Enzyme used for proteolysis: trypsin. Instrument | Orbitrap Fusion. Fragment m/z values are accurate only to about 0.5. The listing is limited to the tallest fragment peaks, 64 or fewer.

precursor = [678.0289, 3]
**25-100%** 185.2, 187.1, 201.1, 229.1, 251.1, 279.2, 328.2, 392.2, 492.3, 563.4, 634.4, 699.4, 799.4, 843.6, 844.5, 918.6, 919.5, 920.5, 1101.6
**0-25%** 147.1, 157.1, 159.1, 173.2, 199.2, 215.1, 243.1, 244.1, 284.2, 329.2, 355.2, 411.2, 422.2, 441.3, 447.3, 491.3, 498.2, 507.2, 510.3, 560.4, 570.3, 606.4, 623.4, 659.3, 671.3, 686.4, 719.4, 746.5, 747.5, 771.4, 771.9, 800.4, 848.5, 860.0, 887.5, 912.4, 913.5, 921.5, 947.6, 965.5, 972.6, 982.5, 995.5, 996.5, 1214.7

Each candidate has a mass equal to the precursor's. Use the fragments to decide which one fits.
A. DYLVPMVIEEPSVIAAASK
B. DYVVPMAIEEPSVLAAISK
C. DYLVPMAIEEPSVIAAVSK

A
Ion types: b and y; matched: 15 for A, 2 for B and 6 for C.

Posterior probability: 99%
Identified fragments: y1 = 147.1, a2 = 251.1, b2 = 279.2, b3 = 392.2, y9++ = 422.2, y5 = 447.3, b4 = 491.3, y6 = 560.4, b5-H2O = 570.3, y7 = 659.3, b6 = 719.4, y8 = 746.5, y15++ = 771.4, y9 = 843.6, y9 isotope = 844.5, y10 = 972.6, y11 = 1101.6, y12 = 1214.7